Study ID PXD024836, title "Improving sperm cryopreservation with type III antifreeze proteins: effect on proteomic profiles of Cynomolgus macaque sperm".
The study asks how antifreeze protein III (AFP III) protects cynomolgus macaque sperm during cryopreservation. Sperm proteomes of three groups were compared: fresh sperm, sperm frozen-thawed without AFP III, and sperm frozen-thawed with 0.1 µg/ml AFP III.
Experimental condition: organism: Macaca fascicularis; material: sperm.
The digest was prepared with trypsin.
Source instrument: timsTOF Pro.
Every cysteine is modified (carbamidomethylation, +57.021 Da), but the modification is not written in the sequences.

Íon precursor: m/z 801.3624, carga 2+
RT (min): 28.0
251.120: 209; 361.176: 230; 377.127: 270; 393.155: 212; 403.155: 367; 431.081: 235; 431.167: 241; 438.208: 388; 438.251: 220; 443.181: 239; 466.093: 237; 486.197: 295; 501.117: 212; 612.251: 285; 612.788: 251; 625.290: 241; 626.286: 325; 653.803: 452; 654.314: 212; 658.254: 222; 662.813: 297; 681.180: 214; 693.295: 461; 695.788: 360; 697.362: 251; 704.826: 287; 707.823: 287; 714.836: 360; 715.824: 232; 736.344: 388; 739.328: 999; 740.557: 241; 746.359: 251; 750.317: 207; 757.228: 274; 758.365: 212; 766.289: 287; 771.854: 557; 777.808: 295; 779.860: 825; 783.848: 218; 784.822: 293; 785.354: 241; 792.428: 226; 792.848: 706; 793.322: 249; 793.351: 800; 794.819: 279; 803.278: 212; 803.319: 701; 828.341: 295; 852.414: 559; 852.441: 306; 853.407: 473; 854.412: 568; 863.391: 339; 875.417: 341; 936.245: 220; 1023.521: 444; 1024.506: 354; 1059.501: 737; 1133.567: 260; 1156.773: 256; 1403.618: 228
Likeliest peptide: MFNGEK[+43.0058]INYTEGR (possible)
Assigned peaks:
251.120	a2
361.176	y3
393.155	b3
625.290	y5
653.803	y11-NH3++
739.328	y6
750.317	b6
792.848	prec-NH3++
793.351	prec-NH3++ isotope
852.414	y7
863.391	b7
1023.521	y8